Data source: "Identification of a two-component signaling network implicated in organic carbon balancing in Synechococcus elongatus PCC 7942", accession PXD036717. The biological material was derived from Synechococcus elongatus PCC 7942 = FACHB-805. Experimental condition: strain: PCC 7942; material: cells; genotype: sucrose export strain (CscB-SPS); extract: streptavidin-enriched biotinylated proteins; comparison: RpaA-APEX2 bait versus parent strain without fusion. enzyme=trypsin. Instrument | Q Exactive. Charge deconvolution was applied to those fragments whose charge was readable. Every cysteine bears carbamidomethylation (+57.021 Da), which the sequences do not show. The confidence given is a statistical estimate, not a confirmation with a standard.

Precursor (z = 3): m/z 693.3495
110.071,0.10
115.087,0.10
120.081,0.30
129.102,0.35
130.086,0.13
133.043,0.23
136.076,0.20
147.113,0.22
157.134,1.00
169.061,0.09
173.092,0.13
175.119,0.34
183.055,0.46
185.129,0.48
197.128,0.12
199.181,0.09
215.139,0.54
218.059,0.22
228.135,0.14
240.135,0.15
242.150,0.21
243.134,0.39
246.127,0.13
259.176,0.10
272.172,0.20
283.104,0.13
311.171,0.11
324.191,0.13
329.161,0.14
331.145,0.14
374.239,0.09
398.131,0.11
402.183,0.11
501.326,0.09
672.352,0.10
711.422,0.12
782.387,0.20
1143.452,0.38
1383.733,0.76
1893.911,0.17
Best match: ALGCLGSRSLCN[+0.9840]VGFGRPR
Confidence in the match: very low, 35%
Other contenders: another sequence or form, moderate, 65%
Precursor neutral mass: 2077.027 Da
Peak annotations:
175.119 y1
272.172 y2
782.387 y14^2+
1893.911 y17
185.129 b2
242.150 b3
402.183 b4
672.352 y6-NH3
157.134 a2
331.145 int(LGC)
120.081 Imm-F
133.043 Imm-C(cam)